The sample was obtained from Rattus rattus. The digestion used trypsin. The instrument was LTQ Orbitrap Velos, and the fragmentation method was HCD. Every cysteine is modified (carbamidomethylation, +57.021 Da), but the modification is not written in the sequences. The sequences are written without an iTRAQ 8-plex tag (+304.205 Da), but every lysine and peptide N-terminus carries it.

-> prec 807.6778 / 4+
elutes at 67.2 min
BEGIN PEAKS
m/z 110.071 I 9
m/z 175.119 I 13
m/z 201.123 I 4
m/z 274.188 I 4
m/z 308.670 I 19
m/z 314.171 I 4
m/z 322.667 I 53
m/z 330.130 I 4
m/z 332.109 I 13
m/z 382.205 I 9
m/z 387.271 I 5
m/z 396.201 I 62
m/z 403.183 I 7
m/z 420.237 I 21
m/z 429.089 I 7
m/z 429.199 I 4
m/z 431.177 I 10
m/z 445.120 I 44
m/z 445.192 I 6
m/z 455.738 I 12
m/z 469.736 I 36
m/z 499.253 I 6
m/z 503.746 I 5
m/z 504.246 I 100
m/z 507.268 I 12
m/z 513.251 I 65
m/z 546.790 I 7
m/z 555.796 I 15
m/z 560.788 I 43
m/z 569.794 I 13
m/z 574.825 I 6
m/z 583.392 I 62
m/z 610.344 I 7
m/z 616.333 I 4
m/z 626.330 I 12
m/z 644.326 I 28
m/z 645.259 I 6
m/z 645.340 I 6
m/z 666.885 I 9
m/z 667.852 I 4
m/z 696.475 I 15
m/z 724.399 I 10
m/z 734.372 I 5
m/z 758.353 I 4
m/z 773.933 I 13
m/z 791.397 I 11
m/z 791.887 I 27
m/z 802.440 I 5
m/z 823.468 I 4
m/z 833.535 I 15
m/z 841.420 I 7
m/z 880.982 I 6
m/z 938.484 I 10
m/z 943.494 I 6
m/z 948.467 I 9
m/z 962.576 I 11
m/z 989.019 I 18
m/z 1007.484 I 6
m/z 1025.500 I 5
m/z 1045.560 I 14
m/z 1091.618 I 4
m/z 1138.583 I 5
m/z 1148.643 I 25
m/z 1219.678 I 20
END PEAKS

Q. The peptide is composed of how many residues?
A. Peptide length = 26 residues.

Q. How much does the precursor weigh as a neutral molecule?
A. 3226.682 Da, calculated as (m/z − 1.00728) × 4.

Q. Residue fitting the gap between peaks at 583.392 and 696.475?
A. Observed 113.083, residue mass 113.084, matched to leucine or isoleucine (L/I).

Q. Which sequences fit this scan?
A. DSHFFSIITDDVVDIAGEEHLPVLVR
Estimated probability: 0.99
Could also be: none in contention

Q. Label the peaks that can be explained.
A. y1 (175.119), y2 (274.188), y3 (387.271), y5 (583.392), y6 (696.475), y7 (833.535), y8 (962.576), y9 (1091.618), y10 (1148.643), y10^2 (574.825), y11 (1219.678), y11^2 (610.344), y12^2 (666.885), y13^2 (724.399), y14^2 (773.933), y15^2 (823.468), y16^2 (880.982), y18^2 (989.019), y19^2 (1045.560), b1 (420.237), b2 (507.268), b3 (644.326), b3^2 (322.667), b4 (791.397), b4^2 (396.201), b5^2 (469.736), b6 (1025.500), b6^2 (513.251), b7 (1138.583), b7^2 (569.794), b8^2 (626.330), b10^2 (734.372), b11^2 (791.887), b12^2 (841.420), b14^2 (948.467), b6-H2O (1007.484), b6-H2O^2 (504.246), b7-H2O^2 (560.788), b9-H2O^2 (667.852), a3 (616.333), SI internal (201.123), DVV internal (314.171), DDV internal (330.130), TDD internal (332.109), DDVV internal (429.199), TDDV internal (431.177), ITDD internal (445.192), Imm-H (110.071), b3+i (645.340)

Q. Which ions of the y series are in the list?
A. y1, y2, y3, y5, y6, y7, y8, y9, y10, y11, y12, y13, y14, y15, y16, y18 and y19.

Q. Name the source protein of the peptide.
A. THAP domain containing 12 (Thap12, A0A0G2K8V6, Rattus norvegicus), residues 252 to 277.

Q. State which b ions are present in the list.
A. b1, b2, b3, b4, b5, b6, b7, b8, b10, b11, b12 and b14.